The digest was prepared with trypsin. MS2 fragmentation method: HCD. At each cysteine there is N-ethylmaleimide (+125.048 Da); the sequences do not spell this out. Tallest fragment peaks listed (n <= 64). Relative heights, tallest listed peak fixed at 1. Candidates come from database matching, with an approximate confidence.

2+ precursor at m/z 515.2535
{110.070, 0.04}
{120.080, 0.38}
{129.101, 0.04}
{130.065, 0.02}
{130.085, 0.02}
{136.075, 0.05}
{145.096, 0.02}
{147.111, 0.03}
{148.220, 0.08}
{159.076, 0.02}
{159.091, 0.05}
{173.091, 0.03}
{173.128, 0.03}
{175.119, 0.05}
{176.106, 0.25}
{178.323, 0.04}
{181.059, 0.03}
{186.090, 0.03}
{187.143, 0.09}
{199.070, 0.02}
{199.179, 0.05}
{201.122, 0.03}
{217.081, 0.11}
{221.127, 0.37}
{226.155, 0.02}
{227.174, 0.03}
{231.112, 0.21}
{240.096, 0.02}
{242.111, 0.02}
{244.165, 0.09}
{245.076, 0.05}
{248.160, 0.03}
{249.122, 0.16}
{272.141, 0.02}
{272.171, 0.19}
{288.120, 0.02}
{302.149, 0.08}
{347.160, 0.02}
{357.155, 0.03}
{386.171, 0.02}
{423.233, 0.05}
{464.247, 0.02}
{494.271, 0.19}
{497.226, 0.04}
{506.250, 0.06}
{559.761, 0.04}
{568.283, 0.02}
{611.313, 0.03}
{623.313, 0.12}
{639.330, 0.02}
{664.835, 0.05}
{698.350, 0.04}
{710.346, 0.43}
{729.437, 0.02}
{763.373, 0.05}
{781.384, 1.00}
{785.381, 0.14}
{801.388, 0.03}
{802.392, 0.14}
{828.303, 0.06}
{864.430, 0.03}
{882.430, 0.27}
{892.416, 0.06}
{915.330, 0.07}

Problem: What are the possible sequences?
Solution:
1. FTASEAFTR, 0.99

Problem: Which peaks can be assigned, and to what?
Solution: immonium F = 120.080 | int TA-CO = 145.096 | int AS = 159.076 | int TA = 173.091 | y1 = 175.119 | int SE-H2O = 199.070 | int SE = 217.081 | a2 = 221.127 | b2-H2O = 231.112 | b2 = 249.122 | int ASE = 288.120 | b3-H2O = 302.149 | y6-NH3^2 = 347.160 | y3 = 423.233 | y4 = 494.271 | precursor-H2O^2 = 506.250 | y5 = 623.313 | y6 = 710.346 | y7-H2O = 763.373 | y7 = 781.384 | y8 = 882.430

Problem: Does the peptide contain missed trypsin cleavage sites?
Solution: None were missed.

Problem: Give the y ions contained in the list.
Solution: y1, y3, y4, y5, y6, y7 and y8.

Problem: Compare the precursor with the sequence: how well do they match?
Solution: The calculated m/z equals 515.2536; accordingly, the error equals -0.3 ppm.